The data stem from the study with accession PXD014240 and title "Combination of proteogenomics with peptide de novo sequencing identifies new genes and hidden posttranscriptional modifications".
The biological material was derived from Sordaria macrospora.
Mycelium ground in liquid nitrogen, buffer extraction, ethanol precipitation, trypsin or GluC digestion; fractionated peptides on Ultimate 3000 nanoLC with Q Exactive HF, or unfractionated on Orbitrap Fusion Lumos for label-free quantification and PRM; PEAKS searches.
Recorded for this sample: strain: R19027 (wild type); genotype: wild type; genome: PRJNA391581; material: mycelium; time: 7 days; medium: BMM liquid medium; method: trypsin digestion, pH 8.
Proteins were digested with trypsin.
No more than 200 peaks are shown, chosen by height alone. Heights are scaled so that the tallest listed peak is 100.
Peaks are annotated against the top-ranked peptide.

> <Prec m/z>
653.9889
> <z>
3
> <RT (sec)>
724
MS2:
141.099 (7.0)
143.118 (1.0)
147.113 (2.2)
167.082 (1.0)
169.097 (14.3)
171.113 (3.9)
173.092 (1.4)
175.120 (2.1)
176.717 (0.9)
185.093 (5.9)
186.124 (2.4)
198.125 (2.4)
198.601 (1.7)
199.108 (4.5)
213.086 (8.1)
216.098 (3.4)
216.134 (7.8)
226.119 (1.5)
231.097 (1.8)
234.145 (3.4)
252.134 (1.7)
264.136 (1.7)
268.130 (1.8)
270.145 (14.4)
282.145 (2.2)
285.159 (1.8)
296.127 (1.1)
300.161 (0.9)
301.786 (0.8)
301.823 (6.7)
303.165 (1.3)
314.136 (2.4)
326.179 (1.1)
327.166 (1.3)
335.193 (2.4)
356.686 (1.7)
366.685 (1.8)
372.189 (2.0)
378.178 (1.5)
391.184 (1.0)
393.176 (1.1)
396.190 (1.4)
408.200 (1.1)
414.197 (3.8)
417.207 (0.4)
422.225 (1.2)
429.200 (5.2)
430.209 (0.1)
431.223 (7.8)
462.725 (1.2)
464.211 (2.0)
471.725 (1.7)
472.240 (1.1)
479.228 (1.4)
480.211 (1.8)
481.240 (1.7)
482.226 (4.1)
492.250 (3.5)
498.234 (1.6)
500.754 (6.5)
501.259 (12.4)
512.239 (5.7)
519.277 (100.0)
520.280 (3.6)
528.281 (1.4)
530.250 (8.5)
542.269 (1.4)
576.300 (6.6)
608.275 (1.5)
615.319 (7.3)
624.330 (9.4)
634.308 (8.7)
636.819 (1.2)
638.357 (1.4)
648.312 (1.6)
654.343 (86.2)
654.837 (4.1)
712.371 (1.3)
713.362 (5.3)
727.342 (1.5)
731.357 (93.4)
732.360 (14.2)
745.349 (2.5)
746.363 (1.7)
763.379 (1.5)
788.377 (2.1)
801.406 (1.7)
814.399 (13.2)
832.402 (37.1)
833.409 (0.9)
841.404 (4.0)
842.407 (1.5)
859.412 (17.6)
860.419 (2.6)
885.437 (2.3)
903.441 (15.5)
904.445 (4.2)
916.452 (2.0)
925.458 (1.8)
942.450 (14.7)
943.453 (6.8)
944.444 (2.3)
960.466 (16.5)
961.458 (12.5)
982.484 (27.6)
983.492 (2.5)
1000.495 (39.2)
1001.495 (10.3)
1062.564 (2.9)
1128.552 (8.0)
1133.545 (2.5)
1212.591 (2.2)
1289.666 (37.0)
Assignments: 147.113 [y1], 167.082 [int. PS-H2O], 169.097 [int. PA], 173.092 [int. AT], 185.093 [int. PS], 198.125 [b2-H2O], 199.108 [b2-NH3], 213.086 [int. PD], 216.098 [int. SQ], 216.134 [b2], 226.119 [int. QP], 231.097 [int. TE], 234.145 [y2], 252.134 [int. TPA-H2O], 270.145 [int. TPA], 285.159 [b3-H2O], 303.165 [b3], 314.136 [int. TPD], 327.166 [int. QPT], 335.193 [y3], 356.686 [b7-H2O²⁺], 414.197 [b4-NH3], 422.225 [y4], 429.200 [int. PTTE], 430.209 [b8²⁺], 431.223 [b4], 471.725 [b9-H2O²⁺], 482.226 [int. PATPD], 500.754 [y10²⁺], 519.277 [y5], 520.280 [y5+i], 528.281 [b5], 542.269 [y11-H2O²⁺], 634.308 [y6], 648.312 [prec-NH3³⁺], 731.357 [y7], 732.360 [y7+i], 814.399 [y8-H2O], 832.402 [y8], 833.409 [y8+i], 841.404 [b8-H2O], 842.407 [b8-H2O+i], 859.412 [b8], 860.419 [b8+i], 885.437 [y9-H2O], 903.441 [y9], 904.445 [y9+i], 942.450 [b9-H2O], 943.453 [b9-H2O+i], 960.466 [b9], 982.484 [y10-H2O], 983.492 [y10-H2O+i], 1000.495 [y10], 1001.495 [y10+i], 1128.552 [b11]
Interpretation: SKSQPTTETPATPDPSTSK (0.99)
Mods: none
Elemental formula: C81H134N22O34
Share of listed intensity explained: 66%
Protein's organism: Sordaria macrospora
Residues whose order the peaks leave open: S1-K2, T6-E8